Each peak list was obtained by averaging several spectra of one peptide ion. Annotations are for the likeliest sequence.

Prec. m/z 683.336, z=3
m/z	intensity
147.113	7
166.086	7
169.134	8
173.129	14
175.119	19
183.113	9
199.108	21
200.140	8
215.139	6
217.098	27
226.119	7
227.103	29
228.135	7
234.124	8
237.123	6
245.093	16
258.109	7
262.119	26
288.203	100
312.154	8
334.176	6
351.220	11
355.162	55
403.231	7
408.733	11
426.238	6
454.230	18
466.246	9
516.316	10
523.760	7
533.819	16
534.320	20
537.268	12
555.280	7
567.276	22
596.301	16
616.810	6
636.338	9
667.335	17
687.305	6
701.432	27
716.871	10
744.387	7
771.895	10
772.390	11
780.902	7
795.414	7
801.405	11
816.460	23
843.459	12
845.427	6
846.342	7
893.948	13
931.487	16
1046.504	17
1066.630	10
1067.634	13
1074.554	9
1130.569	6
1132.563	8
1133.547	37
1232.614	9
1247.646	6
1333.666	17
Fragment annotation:
y1 175.119
int PE-28 199.108
int QV-28 200.140
int PE 227.103
int QV 228.135
a2 234.124
b2-17 245.093
int EQ 258.109
b2 262.119
y2 288.203
y6(2+) 351.220
int PEQ 355.162
y3 403.231
y7(2+) 408.733
int PEQV 454.230
y8(2+) 466.246
y4 516.316
y9(2+) 523.760
int PEQVT 555.280
y10(2+) 567.276
y16(3+) 596.301
y11(2+) 616.810
y12(2+) 667.335
y6 701.432
y13(2+) 716.871
y14-18(2+) 771.895
y14-17(2+) 772.390
y14(2+) 780.902
y7 816.460
y15(2+) 845.427
y16(2+) 893.948
y8 931.487
y10 1133.547
y11 1232.614
y12 1333.666
Matches:
1. FNPEQVTVSN(deam)DN(deam)GKLDIR, very high
Chemical formula: C87H138N24O33
Cleavages seen: 15 of 17

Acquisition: Sample from Escherichia coli. The peptide ions were fragmented by HCD.